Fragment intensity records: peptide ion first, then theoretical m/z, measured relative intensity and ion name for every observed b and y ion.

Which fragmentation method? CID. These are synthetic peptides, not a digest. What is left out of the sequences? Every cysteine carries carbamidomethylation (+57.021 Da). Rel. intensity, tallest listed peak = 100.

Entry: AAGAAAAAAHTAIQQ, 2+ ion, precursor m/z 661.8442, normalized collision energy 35
200.103 [1] b3, 271.140 [1] b4, 275.135 [21] y2, 342.177 [3] b5, 382.196 [1] b10²⁺, 388.219 [10] y3, 413.214 [5] b6, 420.222 [1] y8²⁺
432.720 [1] b11²⁺, 455.741 [1] y9²⁺, 459.256 [2] y4, 468.238 [5] b12²⁺, 484.251 [6] b7, 491.259 [1] y10²⁺, 524.780 [15] b13²⁺, 555.289 [7] b8
560.304 [3] y5, 562.296 [1] y12²⁺, 588.810 [18] b14²⁺, 590.807 [1] y13²⁺, 626.326 [5] b9, 697.363 [6] y6, 763.385 [5] b10, 768.400 [9] y7
839.437 [10] y8, 864.432 [4] b11, 910.474 [8] y9, 935.469 [40] b12, 981.511 [5] y10, 1048.553 [100] b13, 1052.548 [2] y11, 1123.585 [1] y12
1176.612 [37] b14, 1180.607 [1] y13, 1251.644 [1] y14

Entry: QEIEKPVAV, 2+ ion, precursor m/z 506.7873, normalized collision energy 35
189.123 [51] y2, 257.173 [1] y5²⁺, 258.108 [35] b2, 288.192 [1] y3, 321.695 [1] y6²⁺, 371.193 [20] b3, 378.237 [66] y7²⁺, 385.245 [49] y4
412.729 [6] b7²⁺, 442.758 [3] y8²⁺, 448.248 [48] b8²⁺, 500.235 [9] b4, 513.340 [100] y5, 628.330 [6] b5, 642.382 [100] y6, 755.466 [75] y7
824.451 [12] b7, 884.509 [2] y8, 895.488 [10] b8

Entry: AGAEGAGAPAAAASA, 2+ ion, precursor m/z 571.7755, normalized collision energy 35
200.103 [2] b3, 248.124 [7] y3, 319.161 [7] y4, 329.146 [10] b4, 386.167 [4] b5, 390.198 [8] y5, 457.204 [20] b6, 461.235 [3] y6
514.226 [22] b7, 558.288 [100] y7, 585.263 [49] b8, 629.325 [10] y8, 682.315 [3] b9, 686.347 [19] y9, 753.353 [9] b10, 757.384 [1] y10
814.405 [10] y11, 824.390 [16] b11, 895.427 [29] b12, 943.448 [3] y12, 966.464 [2] b13, 1053.496 [1] b14

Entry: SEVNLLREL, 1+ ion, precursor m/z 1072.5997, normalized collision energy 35
316.150 [1] b3, 417.246 [3] y3, 430.193 [3] b4, 530.330 [4] y4, 543.277 [8] b5, 643.414 [6] y5, 656.361 [6] b6, 757.457 [3] y6
812.462 [32] b7, 856.525 [100] y7, 941.505 [24] b8, 985.568 [1] y8

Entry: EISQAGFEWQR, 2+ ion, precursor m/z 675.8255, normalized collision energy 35
243.134 [3] b2, 303.178 [11] y2, 330.166 [1] b3, 383.188 [1] y5²⁺, 447.217 [1] y7²⁺, 458.225 [3] b4, 489.257 [37] y3, 511.246 [40] y8²⁺
529.262 [17] b5, 554.762 [51] y9²⁺, 586.283 [4] b6, 611.304 [2] y10²⁺, 618.299 [54] y4, 733.352 [7] b7, 765.368 [23] y5, 822.389 [100] y6
862.394 [8] b8, 893.426 [53] y7, 1021.485 [8] y8, 1048.473 [4] b9, 1108.517 [20] y9, 1176.532 [5] b10, 1221.601 [1] y10

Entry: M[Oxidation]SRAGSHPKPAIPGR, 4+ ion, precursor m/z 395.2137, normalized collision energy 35
116.574 [1] y2²⁺, 165.100 [24] y3²⁺, 175.119 [3] y1, 196.092 [1] b3²⁺, 221.642 [1] y4²⁺, 231.610 [1] b4²⁺, 232.140 [8] y2, 235.075 [1] b2
248.447 [1] b7³⁺, 260.121 [1] b5²⁺, 279.176 [1] y8³⁺, 280.798 [1] b8³⁺, 303.637 [1] b6²⁺, 305.687 [4] y6²⁺, 323.496 [1] b9³⁺, 329.193 [100] y3
353.873 [1] y10³⁺, 355.847 [1] b10³⁺, 372.166 [17] b7²⁺, 379.526 [30] b11³⁺, 391.176 [1] b3, 420.693 [1] b8²⁺, 442.277 [2] y4, 448.593 [1] y13³⁺
449.571 [2] b13³⁺, 462.213 [1] b4, 468.579 [1] b14³⁺, 477.604 [2] y14³⁺, 484.740 [5] b9²⁺, 486.791 [1] y9²⁺, 513.314 [1] y5, 519.234 [1] b5
530.307 [1] y10²⁺, 533.267 [1] b10²⁺, 558.817 [1] y11²⁺, 568.785 [12] b11²⁺, 594.336 [1] y12²⁺, 606.266 [2] b6, 610.367 [4] y6, 625.327 [38] b12²⁺
738.462 [1] y7, 743.325 [2] b7, 835.515 [1] y8, 840.378 [1] b8, 968.473 [1] b9, 1136.563 [1] b11

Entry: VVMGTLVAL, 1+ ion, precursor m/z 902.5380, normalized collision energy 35
302.207 [1] y3, 330.185 [3] b3, 387.206 [1] b4, 415.292 [2] y4, 488.254 [3] b5, 516.339 [1] y5, 573.361 [9] y6, 601.338 [39] b6
700.406 [85] b7, 704.401 [11] y7, 771.443 [100] b8, 803.470 [3] y8

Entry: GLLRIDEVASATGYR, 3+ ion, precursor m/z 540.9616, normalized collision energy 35
171.113 [1] b2, 175.119 [5] y1, 198.106 [1] y3²⁺, 248.629 [1] y4²⁺, 277.195 [1] b5²⁺, 284.148 [2] y5²⁺, 284.197 [2] b3, 327.664 [6] y6²⁺
334.708 [1] b6²⁺, 338.182 [6] y2, 363.182 [11] y7²⁺, 395.204 [55] y3, 399.229 [8] b7²⁺, 412.717 [1] y8²⁺, 440.298 [5] b4, 448.764 [36] b8²⁺
477.238 [5] y9²⁺, 484.282 [72] b9²⁺, 496.251 [77] y4, 527.798 [27] b10²⁺, 553.382 [3] b5, 563.317 [22] b11²⁺, 567.289 [21] y5, 591.293 [6] y11²⁺
613.841 [100] b12²⁺, 642.351 [8] b13²⁺, 654.321 [40] y6, 668.409 [5] b6, 669.344 [5] y12²⁺, 723.883 [3] b14²⁺, 725.358 [17] y7, 797.452 [14] b7
824.426 [1] y8, 896.520 [23] b8, 953.469 [1] y9, 967.557 [10] b9, 1054.589 [1] b10, 1068.496 [1] y10, 1125.626 [1] b11, 1181.580 [1] y11

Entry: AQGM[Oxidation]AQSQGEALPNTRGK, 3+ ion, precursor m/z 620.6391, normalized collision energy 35
200.103 [3] b2, 204.134 [1] y2, 231.145 [1] y4²⁺, 257.124 [1] b3, 288.167 [3] y5²⁺, 336.693 [3] y6²⁺, 360.235 [1] y3, 393.235 [2] y7²⁺
404.160 [1] b4, 428.754 [1] y8²⁺, 461.283 [2] y4, 475.197 [1] b5, 493.275 [2] y9²⁺, 521.786 [5] y10²⁺, 575.326 [4] y5, 585.815 [14] y11²⁺
603.255 [24] b6, 629.331 [4] y12²⁺, 672.379 [10] y6, 690.288 [1] b7, 693.360 [7] y13²⁺, 728.879 [15] y14²⁺, 785.463 [2] y7, 802.396 [7] y15²⁺
818.346 [2] b8, 830.907 [100] y16²⁺, 856.500 [2] y8, 857.402 [2] b17²⁺, 875.368 [1] b9, 894.937 [1] y17²⁺, 985.543 [1] y9, 1004.410 [1] b10
1042.564 [1] y10, 1075.447 [2] b11, 1170.623 [1] y11, 1188.531 [1] b12, 1385.713 [1] y13

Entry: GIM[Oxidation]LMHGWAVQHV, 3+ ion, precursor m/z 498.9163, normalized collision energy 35
171.113 [4] b2, 192.106 [1] y3²⁺, 241.640 [2] y4²⁺, 255.145 [1] y2, 277.158 [1] y5²⁺, 318.148 [5] b3, 350.169 [1] b6²⁺, 370.198 [1] y6²⁺
383.204 [3] y3, 398.709 [2] y7²⁺, 431.232 [8] b4, 467.238 [7] y8²⁺, 471.720 [11] b8²⁺, 482.272 [21] y4, 507.238 [1] b9²⁺, 532.758 [9] y9²⁺
553.309 [6] y5, 556.773 [1] b10²⁺, 562.273 [1] b5, 589.300 [23] y10²⁺, 620.802 [1] b11²⁺, 662.818 [100] y11²⁺, 689.331 [4] b12²⁺, 699.332 [1] b6
719.360 [1] y12²⁺, 739.389 [1] y6, 756.353 [1] b7, 796.410 [1] y7, 933.469 [1] y8, 942.432 [1] b8, 1013.470 [1] b9, 1064.509 [1] y9

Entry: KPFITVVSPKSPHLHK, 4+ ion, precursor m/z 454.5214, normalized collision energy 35
133.090 [1] y3³⁺, 147.113 [3] y1, 187.115 [5] b3²⁺, 199.132 [2] y3²⁺, 211.127 [1] y5³⁺, 226.155 [6] b2, 240.138 [1] y6³⁺, 267.661 [1] y4²⁺
282.836 [1] y7³⁺, 284.172 [2] y2, 294.181 [2] b5²⁺, 315.187 [6] y8³⁺, 316.187 [1] y5²⁺, 343.715 [3] b6²⁺, 344.198 [7] y9³⁺, 359.703 [3] y6²⁺
373.223 [3] b3, 377.221 [15] y10³⁺, 393.250 [10] b7²⁺, 395.573 [1] b11³⁺, 397.256 [10] y3, 410.244 [6] y11³⁺, 423.751 [6] y7²⁺, 436.766 [19] b8²⁺
443.926 [3] y12³⁺, 472.277 [41] y8²⁺, 473.610 [14] b13³⁺, 481.621 [1] y13³⁺, 485.292 [1] b9²⁺, 486.307 [6] b4, 511.305 [3] b14³⁺, 515.793 [69] y9²⁺
530.644 [9] y14³⁺, 534.315 [3] y4, 549.340 [2] b10²⁺, 556.991 [86] b15³⁺, 562.995 [100] y15³⁺, 565.327 [50] y10²⁺, 587.355 [19] b5, 614.862 [8] y11²⁺
631.367 [5] y5, 641.382 [4] b12²⁺, 665.385 [5] y12²⁺, 686.424 [43] b6, 709.911 [1] b13²⁺, 718.399 [4] y6, 721.928 [10] y13²⁺, 766.453 [6] b14²⁺
785.492 [8] b7, 846.494 [1] y7, 872.524 [1] b8, 943.547 [1] y8, 969.577 [1] b9, 1030.579 [1] y9, 1129.648 [1] y10

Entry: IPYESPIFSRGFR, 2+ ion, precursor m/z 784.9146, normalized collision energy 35
322.187 [1] y2, 374.207 [3] b3, 379.209 [11] y3, 385.209 [1] y6²⁺, 441.751 [1] y7²⁺, 490.277 [7] y8²⁺, 503.250 [13] b4, 533.793 [100] y9²⁺
535.310 [4] y4, 590.282 [7] b5, 598.315 [16] y10²⁺, 622.342 [5] y5, 624.325 [1] b11²⁺, 679.846 [19] y11²⁺, 687.335 [3] b6, 728.373 [100] y12²⁺
800.419 [2] b7, 882.494 [1] y7, 947.487 [2] b8, 979.547 [18] y8, 1034.519 [1] b9, 1066.579 [21] y9, 1190.620 [7] b10, 1195.622 [7] y10
1247.642 [2] b11, 1358.685 [5] y11, 1394.710 [15] b12, 1455.738 [1] y12